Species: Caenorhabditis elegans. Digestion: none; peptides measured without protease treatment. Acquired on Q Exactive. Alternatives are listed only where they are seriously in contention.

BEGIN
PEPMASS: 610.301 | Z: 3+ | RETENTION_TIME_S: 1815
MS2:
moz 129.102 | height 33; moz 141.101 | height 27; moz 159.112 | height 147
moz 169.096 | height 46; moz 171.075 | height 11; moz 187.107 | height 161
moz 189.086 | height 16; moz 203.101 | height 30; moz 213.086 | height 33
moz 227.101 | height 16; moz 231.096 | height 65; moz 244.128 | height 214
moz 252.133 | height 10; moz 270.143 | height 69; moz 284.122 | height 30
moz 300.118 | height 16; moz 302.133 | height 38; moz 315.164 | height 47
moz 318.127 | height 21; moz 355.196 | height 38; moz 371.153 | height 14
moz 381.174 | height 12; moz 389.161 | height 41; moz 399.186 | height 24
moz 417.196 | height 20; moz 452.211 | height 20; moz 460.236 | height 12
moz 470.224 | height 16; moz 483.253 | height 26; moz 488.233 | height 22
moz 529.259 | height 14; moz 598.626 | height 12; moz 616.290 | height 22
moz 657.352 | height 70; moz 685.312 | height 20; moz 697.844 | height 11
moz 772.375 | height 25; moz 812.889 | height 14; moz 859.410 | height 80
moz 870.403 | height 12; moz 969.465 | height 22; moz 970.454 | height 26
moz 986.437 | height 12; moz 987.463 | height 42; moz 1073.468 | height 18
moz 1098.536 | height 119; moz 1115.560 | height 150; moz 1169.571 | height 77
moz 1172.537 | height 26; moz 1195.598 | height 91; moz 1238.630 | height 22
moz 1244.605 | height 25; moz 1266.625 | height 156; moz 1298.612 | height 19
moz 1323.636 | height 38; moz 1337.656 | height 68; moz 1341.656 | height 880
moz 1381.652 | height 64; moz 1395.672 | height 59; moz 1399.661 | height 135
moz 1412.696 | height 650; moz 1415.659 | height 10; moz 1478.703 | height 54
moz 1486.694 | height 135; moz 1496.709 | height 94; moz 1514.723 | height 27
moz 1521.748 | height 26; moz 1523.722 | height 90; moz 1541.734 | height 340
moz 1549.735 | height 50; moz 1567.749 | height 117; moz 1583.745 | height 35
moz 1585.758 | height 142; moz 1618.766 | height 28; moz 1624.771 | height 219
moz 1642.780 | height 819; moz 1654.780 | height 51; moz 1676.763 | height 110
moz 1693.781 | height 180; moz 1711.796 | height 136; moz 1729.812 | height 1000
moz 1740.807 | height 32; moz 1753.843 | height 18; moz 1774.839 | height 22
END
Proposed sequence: VSTEAPEKQSDVKDAPAG (very strong, 99%)
Modified residues: none
Calculated mass: 1827.8850 Da
Matched intensity: 80%
Cleavages seen: 14 of 17
Taxon: Caenorhabditis elegans
Neutral mass: 1827.881 Da
Annotation:
244.128  y3
315.164  y4
657.352  y7
772.375  y8
859.410  y9
987.463  y10
1115.560  y11
1244.605  y12
1341.656  y13
1412.696  y14
1541.734  y15
1642.780  y16
1729.812  y17
187.107  b2
417.196  b4
488.233  b5
529.259  b10^2
1172.537  b11
1514.723  b14
1585.758  b15
1753.843  b17
969.465  y10-H2O
1098.536  y11-NH3
1323.636  y13-H2O
1395.672  y14-NH3
697.844  y14-H2O^2
1523.722  y15-H2O
1624.771  y16-H2O
812.889  y16-H2O^2
1711.796  y17-H2O
169.096  b2-H2O
270.143  b3-H2O
399.186  b4-H2O
470.224  b5-H2O
1496.709  b14-H2O
1567.749  b15-H2O
159.112  a2
460.236  a5
171.075  int(ST-H2O)
189.086  int(ST)
203.101  int(TE-CO)
213.086  int(TE-H2O)
227.101  int(PE)
231.096  int(TE)
284.122  int(DAP)
300.118  int(STE-H2O)
302.133  int(TEA)
318.127  int(STE)
355.196  int(PEK)
389.161  int(STEA)
483.253  int(PEKQ)
685.312  int(PEKQSD)